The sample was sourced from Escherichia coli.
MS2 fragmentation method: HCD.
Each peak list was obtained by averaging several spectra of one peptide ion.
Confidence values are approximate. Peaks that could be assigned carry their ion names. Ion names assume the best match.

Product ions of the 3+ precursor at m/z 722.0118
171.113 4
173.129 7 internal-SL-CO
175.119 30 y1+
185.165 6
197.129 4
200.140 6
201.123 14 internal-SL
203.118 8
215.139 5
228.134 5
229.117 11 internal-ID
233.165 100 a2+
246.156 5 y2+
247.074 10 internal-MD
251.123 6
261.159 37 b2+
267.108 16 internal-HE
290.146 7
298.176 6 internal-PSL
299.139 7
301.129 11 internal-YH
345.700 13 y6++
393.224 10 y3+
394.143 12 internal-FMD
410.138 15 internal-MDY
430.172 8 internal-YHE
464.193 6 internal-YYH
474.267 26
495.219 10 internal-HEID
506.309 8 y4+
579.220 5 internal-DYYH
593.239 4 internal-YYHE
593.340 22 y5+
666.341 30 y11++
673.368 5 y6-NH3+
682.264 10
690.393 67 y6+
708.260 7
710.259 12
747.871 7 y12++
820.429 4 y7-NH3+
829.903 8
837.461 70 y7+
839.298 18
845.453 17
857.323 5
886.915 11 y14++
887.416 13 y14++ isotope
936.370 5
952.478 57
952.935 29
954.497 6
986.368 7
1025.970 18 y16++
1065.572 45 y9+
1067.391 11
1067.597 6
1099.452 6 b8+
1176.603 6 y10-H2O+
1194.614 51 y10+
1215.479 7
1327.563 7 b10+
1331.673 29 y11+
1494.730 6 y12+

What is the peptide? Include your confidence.
IFMDYYHEIDFPSLFAR 0.99

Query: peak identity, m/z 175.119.
The ion y1+ gives the peak at m/z 175.119; it corresponds to the last residue (R), charge 1+.

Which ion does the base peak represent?
The peak at m/z 233.165 is assigned to a2+, which represents the first 2 residues (IF), charge 1+, minus CO.

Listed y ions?
y1, y2, y3, y4, y5, y6, y7, y9, y10, y11, y12, y14 and y16.